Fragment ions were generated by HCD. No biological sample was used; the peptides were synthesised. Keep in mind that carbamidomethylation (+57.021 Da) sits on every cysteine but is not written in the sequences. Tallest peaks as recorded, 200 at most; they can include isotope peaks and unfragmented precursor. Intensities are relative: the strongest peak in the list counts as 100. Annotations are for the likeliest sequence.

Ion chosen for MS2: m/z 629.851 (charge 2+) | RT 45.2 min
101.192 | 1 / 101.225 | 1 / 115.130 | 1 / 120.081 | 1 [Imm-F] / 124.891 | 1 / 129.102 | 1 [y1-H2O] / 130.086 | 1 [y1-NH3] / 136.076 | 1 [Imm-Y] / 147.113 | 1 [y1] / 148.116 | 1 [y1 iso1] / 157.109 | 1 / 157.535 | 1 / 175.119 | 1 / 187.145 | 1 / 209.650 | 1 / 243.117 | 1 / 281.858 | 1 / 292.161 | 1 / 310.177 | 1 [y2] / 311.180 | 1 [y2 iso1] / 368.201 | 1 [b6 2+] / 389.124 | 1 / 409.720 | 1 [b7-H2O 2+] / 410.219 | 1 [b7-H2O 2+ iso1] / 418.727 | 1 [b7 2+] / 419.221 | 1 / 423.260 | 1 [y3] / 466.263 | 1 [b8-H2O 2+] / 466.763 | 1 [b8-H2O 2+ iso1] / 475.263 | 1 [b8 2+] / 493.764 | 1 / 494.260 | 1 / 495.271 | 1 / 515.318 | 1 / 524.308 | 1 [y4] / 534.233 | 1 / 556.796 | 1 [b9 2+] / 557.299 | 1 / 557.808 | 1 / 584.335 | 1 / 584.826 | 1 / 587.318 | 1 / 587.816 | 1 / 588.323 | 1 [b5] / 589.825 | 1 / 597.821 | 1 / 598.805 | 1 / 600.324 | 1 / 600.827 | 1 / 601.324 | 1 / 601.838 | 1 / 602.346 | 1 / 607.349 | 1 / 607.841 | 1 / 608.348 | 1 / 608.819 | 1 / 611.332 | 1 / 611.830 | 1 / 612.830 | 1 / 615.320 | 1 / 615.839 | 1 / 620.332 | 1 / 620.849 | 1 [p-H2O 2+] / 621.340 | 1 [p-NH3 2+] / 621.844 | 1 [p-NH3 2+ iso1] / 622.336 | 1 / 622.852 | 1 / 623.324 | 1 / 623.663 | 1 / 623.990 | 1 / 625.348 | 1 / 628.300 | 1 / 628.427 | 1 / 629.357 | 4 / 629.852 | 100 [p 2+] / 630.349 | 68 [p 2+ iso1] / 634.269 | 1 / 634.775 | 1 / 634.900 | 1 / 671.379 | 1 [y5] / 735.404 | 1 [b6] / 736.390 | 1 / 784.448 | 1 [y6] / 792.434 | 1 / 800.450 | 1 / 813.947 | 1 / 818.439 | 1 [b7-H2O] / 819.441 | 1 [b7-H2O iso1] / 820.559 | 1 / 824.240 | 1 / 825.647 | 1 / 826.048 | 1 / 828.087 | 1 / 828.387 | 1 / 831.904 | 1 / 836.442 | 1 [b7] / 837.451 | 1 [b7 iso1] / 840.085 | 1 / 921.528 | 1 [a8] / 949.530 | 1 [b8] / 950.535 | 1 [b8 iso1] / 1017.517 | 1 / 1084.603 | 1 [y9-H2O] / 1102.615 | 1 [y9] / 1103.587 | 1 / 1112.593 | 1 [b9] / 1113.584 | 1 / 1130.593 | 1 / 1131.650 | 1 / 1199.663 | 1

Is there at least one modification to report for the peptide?
None to report.

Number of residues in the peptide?
Peptide length = 10 residues.

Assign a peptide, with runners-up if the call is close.
1. RGFNIFTLYK | 0.99

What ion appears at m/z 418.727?
The identity of the m/z 418.727 peak is b7 2+: the first 7 residues (RGFNIFT), charge 2+.

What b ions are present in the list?
b5, b6, b7, b8 and b9.

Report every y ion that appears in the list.
y1, y2, y3, y4, y5, y6 and y9.